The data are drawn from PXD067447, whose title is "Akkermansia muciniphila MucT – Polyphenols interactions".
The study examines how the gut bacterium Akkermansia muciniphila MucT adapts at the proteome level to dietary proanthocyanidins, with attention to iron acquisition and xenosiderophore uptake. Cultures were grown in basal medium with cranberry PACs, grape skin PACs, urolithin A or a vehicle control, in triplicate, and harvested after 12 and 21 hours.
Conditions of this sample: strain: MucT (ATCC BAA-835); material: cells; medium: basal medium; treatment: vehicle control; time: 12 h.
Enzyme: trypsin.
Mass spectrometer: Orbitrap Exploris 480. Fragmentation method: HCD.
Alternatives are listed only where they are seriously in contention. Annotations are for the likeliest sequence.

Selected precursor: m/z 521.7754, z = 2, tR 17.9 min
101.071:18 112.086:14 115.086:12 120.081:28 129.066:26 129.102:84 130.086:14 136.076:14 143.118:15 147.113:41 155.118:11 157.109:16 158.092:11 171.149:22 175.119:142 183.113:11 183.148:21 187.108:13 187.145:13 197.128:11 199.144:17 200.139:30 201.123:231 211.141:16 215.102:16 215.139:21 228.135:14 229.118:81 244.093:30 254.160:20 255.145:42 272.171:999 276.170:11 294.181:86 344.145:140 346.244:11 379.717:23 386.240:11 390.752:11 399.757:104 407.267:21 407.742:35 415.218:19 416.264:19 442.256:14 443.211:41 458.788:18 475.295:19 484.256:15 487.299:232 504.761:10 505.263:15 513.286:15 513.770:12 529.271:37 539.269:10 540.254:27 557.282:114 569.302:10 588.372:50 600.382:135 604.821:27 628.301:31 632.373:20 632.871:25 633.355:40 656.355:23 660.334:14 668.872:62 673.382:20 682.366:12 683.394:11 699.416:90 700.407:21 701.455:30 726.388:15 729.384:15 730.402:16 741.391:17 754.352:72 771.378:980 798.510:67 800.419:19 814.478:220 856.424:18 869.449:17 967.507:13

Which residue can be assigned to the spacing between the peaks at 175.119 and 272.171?
The gap equals 97.052 and corresponds to proline (P), which has a residue mass of 97.053.

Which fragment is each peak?
112.09 is Imm-R-NH3; 157.11 is y1-H2O; 158.09 is y1-NH3; 175.12 is y1; 187.11 is int(DV-CO); 215.10 is int(DV); 254.16 is y2-H2O; 255.15 is y2-NH3; 272.17 is y2; 442.26 is b3; 539.27 is b4-H2O; 540.25 is b4-NH3; 557.28 is b4; 656.36 is b5; 754.35 is b6-NH3; 771.38 is b6

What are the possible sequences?
RVWDVDPR
Confidence in the match: 98%
Alternatives: none in contention

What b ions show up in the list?
b3, b4, b5 and b6.

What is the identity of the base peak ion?
Assignment for m/z 272.171: y2, i.e. the last 2 residues (PR), charge 1+.

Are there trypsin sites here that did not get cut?
The enzyme failed to cut after R1, giving a count of 1.

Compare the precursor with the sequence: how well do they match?
The theoretical m/z is 521.7751, which gives an error of +0.6 ppm.